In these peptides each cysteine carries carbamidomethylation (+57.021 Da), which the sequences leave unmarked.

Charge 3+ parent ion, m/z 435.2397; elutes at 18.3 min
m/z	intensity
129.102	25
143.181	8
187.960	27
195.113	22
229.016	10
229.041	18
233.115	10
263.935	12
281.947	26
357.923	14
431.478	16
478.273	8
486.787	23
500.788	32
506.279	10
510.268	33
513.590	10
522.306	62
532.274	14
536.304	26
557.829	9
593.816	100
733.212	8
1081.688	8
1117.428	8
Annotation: y2+ +DV 233.12; y11++ 510.27; b10++ 500.79; b11++ +A 536.30; b12++ +D 593.82
Proposed peptides: {"KRGSVRGTSAADV": "high"}
Molecular formula: C52H94N20O19
Monoisotopic mass: 1302.7004 Da
Precursor error: -2.4 ppm
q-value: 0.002
From protein: Phosphatidylinositol transfer protein beta isoform (PITPNB, P48739)
Organism: Homo sapiens
Residues whose order the peaks leave open: K1-R2, G3-A10

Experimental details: Sampled organism(s): Homo sapiens. Recorded for this sample: material: frontal cortex; clinical group: Alzheimer's disease. Digestion enzyme: Lys-N. Tandem mass spectra were obtained on Orbitrap Eclipse by means of HCD fragmentation.